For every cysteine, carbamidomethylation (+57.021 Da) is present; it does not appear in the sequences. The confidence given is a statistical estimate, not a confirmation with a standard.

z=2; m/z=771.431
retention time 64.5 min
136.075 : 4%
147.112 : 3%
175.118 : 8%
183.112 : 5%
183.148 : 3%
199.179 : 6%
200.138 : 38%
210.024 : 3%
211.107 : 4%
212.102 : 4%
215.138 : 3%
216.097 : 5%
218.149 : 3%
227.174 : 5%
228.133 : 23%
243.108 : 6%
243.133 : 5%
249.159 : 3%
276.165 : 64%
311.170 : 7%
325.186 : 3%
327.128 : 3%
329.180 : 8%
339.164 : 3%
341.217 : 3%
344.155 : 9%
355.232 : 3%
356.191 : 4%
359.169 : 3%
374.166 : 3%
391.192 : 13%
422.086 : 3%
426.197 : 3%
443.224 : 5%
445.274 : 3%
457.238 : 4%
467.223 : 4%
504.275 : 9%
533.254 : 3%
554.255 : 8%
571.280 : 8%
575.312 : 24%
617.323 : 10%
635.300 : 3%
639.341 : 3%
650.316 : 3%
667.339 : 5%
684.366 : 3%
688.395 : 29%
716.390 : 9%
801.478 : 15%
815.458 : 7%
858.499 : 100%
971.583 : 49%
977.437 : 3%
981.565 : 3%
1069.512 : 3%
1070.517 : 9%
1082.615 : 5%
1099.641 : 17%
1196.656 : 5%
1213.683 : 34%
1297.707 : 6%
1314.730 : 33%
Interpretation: NLTNQLGLLAIN[Deamidated]TR [near certain]
Mods: deamidation on N12
Elemental formula: C66H116N20O22
Theoretical neutral mass: 1540.8573 Da
Intensity explained: 83%
Backbone bonds with an ion: 12 of 13
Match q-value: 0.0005
Protein: Myeloperoxidase (Mpo, P11247)
Position in protein: 329-342
Stretches of unproven order: N1-L2
What each peak is: 175.118: y1; 199.179: int. LL-28; 200.138: a2; 211.107: b2-17; 215.138: int. LT; 216.097: int. TN; 227.174: int. LL; 228.133: b2; 243.108: int. NQ; 276.165: y2; 311.170: b3-18; 329.180: b3; 344.155: int. TNQ; 355.232: int. GLLA; 356.191: int. NQL; 374.166: y3-17; 391.192: y3; 426.197: b4-17; 443.224: b4; 457.238: int. LTNQ; 504.275: y4; 554.255: b5-17; 571.280: b5; 575.312: y5; 667.339: b6-17; 684.366: b6; 688.395: y6; 801.478: y7; 858.499: y8; 971.583: y9; 1082.615: y10-17; 1099.641: y10; 1196.656: y11-17; 1213.683: y11; 1297.707: y12-17; 1314.730: y12

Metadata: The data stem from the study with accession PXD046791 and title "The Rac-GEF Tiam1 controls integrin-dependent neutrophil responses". Taxon: Mus musculus. Sample conditions: material: neutrophils; treatment: fMLP; bait GST-Rac1-G15A; extract: GST-Rac1-G15A pull-down, high-pH reversed-phase fractions. enzyme=trypsin. Instrument used: Orbitrap Fusion Lumos. Fragmentation used: HCD.